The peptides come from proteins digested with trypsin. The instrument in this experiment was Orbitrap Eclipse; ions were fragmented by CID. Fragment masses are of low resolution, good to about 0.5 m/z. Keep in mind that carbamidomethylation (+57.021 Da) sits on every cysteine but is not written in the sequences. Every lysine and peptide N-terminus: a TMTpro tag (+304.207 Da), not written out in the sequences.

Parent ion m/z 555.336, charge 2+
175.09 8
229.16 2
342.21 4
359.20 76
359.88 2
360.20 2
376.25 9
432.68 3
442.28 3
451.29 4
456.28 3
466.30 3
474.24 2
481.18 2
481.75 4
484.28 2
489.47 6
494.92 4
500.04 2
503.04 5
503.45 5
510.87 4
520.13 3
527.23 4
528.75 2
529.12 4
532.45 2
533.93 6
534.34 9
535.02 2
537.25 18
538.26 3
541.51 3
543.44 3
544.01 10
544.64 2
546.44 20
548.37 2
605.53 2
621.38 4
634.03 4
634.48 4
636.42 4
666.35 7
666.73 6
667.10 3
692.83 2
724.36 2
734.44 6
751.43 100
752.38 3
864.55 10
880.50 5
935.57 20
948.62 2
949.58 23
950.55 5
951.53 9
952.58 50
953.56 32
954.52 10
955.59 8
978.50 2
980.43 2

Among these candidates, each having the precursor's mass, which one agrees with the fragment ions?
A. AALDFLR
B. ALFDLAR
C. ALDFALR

Answer: B, ALFDLAR. Compare the matched b and y ions: 4 for A, 11 for B and 8 for C.

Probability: 99%
Peak annotations:
m/z 175.09: y1+
m/z 342.21: y3-NH3+
m/z 359.20: y3+
m/z 376.25: b1+
m/z 456.28: y4-H2O+
m/z 474.24: y4+
m/z 489.47: b2+
m/z 546.44: precursor-H2O++
m/z 621.38: y5+
m/z 636.42: b3+
m/z 734.44: y6+
m/z 751.43: b4+
m/z 752.38: b4+ iso1
m/z 864.55: b5+
m/z 935.57: b6+